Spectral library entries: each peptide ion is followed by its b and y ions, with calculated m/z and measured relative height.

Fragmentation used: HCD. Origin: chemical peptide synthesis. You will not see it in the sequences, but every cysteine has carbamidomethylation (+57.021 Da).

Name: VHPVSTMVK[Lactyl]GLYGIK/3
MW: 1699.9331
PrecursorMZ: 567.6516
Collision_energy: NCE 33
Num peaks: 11
147.113 20 y1
237.135 100 b2
260.197 4 y2
317.218 17 y3
433.256 8 b4
480.282 17 y4
520.288 2 b5
593.366 7 y5
621.336 11 b6
650.387 80 y6
684.384 2 y12²⁺

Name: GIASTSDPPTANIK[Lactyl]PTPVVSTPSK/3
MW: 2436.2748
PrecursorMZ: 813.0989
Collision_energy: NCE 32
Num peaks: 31
147.113 40 y1
171.113 37 b2
234.145 70 y2
242.150 15 b3
329.182 8 b4
331.198 16 y3
359.211 1 y7²⁺
407.737 7 y8²⁺
430.230 10 b5
432.245 4 y4
506.787 6 y10²⁺
517.262 14 b6
519.277 13 y5
606.845 13 y11²⁺
618.346 15 y6
713.365 11 b14²⁺
761.891 3 b15²⁺
826.394 10 b9
903.504 43 y17²⁺
915.515 14 y9
927.442 5 b10
998.479 9 b11
1012.567 100 y10
1055.057 2 y20²⁺
1102.576 2 b22²⁺
1112.522 10 b12
1212.683 10 y11
1225.606 23 b13
1425.722 2 b14
1611.895 2 y15
1708.948 2 y16

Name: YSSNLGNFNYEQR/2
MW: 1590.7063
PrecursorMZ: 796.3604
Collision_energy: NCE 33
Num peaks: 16
175.119 14 y1
251.103 12 b2
303.178 18 y2
338.135 1 b3
432.220 11 y3
452.178 5 b4
565.262 5 b5
595.283 11 y4
709.326 20 y5
856.395 21 y6
970.438 19 y7
1027.459 100 y8
1140.543 25 y9
1254.586 8 y10
1341.618 11 y11
1428.650 5 y12

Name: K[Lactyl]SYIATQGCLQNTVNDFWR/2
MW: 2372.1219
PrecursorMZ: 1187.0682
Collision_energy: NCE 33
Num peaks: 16
175.119 28 y1
288.155 43 b2
361.198 13 y2
451.219 100 b3
508.267 43 y3
564.303 12 b4
623.294 11 y4
635.340 5 b5
736.388 5 b6
737.337 31 y5
836.405 13 y6
937.453 17 y7
1051.496 27 y8
1179.554 22 y9
1292.638 15 y10
1509.690 11 y12

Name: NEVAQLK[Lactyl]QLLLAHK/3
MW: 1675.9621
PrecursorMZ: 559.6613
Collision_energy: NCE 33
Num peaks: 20
147.113 19 y1
244.093 100 b2
284.172 56 y2
343.161 44 b3
355.209 54 y3
414.198 8 b4
468.293 54 y4
511.821 23 y8²⁺
542.257 11 b5
568.364 31 y9²⁺
581.377 58 y5
632.393 12 y10²⁺
655.341 11 b6
667.911 52 y11²⁺
694.461 57 y6
717.446 15 y12²⁺
822.520 77 y7
1022.636 62 y8
1135.720 54 y9
1263.778 7 y10

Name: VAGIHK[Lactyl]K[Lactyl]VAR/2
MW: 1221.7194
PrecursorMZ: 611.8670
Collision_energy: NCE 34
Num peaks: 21
171.113 17 b2
175.119 31 y1
228.134 40 b3
246.156 12 y2
341.218 5 b4
345.224 11 y3
439.758 2 b7²⁺
441.761 100 y6²⁺
478.277 12 b5
498.303 8 y7²⁺
526.814 47 y8²⁺
545.341 37 y4
562.333 56 y9²⁺
678.393 10 b6
745.457 71 y5
878.509 11 b7
882.516 99 y6
977.578 6 b8
1048.615 4 b9
1052.621 36 y8
1123.658 10 y9

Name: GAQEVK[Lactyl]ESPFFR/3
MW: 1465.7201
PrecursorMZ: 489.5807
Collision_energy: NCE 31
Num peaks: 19
129.066 26 b2
175.119 70 y1
257.124 24 b3
283.658 23 y4²⁺
322.187 16 y2
327.174 7 y5²⁺
343.179 10 b6²⁺
386.167 21 b4
469.256 29 y3
485.235 17 b5
491.753 3 y7²⁺
541.287 9 y8²⁺
566.309 100 y4
653.341 40 y5
685.352 6 b6
782.383 25 y6
814.394 2 b7
901.426 1 b8
982.499 2 y7

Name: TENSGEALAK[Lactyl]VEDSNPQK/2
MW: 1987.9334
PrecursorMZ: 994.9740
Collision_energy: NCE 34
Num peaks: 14
147.113 17 y1
231.098 42 b2
345.140 22 b3
372.224 100 y3
486.267 39 y4
573.299 43 y5
688.326 38 y6
689.274 10 b7
817.369 50 y7
916.437 51 y8
1116.553 62 y9
1187.590 76 y10
1300.674 28 y11
1371.711 33 y12

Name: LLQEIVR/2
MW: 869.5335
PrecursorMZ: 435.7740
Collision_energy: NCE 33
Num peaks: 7
175.119 90 y1
227.175 13 b2
274.187 13 y2
387.271 19 y3
516.314 34 y4
644.373 100 y5
757.457 26 y6

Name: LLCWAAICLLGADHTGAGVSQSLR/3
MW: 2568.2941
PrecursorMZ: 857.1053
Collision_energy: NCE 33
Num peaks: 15
175.119 57 y1
227.175 74 b2
288.203 8 y2
375.235 12 y3
848.421 100 b15²⁺
876.932 4 b16²⁺
975.522 11 y10
1034.011 35 b20²⁺
1092.055 9 y21²⁺
1141.556 10 b22²⁺
1172.070 100 y22²⁺
1228.612 19 y23²⁺
1271.664 18 b11
1355.666 3 y14
1695.835 4 b15